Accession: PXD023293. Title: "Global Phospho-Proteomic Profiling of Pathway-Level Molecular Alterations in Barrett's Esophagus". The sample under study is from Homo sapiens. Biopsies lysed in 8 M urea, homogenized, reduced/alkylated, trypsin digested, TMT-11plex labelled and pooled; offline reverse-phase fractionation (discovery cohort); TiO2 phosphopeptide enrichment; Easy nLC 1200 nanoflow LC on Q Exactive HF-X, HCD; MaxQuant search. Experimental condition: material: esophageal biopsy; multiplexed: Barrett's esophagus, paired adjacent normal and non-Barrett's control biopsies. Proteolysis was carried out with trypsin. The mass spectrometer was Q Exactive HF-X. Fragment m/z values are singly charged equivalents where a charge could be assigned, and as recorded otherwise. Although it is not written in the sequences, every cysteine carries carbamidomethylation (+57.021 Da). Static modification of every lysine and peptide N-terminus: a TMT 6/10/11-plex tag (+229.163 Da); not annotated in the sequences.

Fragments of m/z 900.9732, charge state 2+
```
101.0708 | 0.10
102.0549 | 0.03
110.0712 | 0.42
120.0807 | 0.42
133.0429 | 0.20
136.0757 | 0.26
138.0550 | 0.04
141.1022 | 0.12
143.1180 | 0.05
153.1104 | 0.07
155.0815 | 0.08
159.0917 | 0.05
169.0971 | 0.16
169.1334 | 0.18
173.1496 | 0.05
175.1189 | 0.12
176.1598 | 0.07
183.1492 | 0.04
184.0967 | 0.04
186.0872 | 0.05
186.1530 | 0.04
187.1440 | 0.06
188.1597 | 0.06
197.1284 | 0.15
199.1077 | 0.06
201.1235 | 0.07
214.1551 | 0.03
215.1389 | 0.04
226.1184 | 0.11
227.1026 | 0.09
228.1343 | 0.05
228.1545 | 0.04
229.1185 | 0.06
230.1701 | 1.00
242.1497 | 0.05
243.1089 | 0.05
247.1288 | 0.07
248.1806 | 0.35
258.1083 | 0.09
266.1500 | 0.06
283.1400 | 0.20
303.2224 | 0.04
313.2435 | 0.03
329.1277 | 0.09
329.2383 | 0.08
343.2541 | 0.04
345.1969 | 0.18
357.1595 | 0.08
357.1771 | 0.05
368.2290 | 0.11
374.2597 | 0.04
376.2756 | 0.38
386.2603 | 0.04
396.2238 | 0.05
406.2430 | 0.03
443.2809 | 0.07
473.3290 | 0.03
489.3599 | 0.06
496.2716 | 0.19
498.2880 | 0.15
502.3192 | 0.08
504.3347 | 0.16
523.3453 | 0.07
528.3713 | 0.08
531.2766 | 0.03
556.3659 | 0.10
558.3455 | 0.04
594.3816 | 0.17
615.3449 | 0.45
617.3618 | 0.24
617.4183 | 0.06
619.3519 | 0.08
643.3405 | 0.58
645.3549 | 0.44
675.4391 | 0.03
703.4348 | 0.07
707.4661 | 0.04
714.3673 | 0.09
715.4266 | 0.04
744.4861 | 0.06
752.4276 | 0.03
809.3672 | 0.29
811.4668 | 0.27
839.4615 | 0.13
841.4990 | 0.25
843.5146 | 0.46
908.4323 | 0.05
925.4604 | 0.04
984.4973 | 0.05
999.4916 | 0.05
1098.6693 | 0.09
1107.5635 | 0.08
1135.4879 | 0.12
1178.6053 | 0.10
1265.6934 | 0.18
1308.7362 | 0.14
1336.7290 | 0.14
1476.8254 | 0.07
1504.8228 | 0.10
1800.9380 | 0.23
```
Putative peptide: DWYDVKAPAMF (50%)
Precursor neutral mass: 1799.932 Da
Marked peaks: {"120.0807": "imm. F", "136.0757": "imm. Y", "159.0917": "imm. W", "230.1701": "intact tag", "345.1969": "b1", "531.2766": "b2", "809.3672": "b4", "908.4323": "b5", "1265.6934": "b6", "1308.7362": "a7", "1336.7290": "b7", "1476.8254": "a9", "1504.8228": "b9", "1800.9380": "precursor"}